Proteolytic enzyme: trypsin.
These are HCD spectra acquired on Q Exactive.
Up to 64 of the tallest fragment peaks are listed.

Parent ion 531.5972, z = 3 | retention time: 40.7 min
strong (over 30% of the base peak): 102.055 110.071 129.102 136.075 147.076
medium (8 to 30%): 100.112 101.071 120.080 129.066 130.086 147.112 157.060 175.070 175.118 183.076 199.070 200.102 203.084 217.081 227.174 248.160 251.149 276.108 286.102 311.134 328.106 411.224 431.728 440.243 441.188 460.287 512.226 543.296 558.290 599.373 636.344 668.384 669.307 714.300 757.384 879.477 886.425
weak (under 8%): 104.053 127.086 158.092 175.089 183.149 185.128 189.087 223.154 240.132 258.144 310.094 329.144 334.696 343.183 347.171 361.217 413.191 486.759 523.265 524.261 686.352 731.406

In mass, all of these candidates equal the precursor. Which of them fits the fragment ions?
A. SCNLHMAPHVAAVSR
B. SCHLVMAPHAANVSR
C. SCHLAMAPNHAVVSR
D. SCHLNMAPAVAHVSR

C, namely SCHLAMAPNHAVVSR. Count the b and y ions that match: 2 for A, 4 for B, 11 for C and 6 for D.

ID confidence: firm, 99%
Annotated peaks: 104.053 = imm(M), 110.071 = imm(H), 158.092 = y1-NH3, 175.118 = y1, 310.094 = b3-H2O, 328.106 = b3, 334.696 = y6(2+), 361.217 = y3, 431.728 = y8-NH3(2+), 440.243 = y8(2+), 441.188 = b4, 460.287 = y4, 512.226 = b5, 668.384 = y6, 714.300 = b7, 879.477 = y8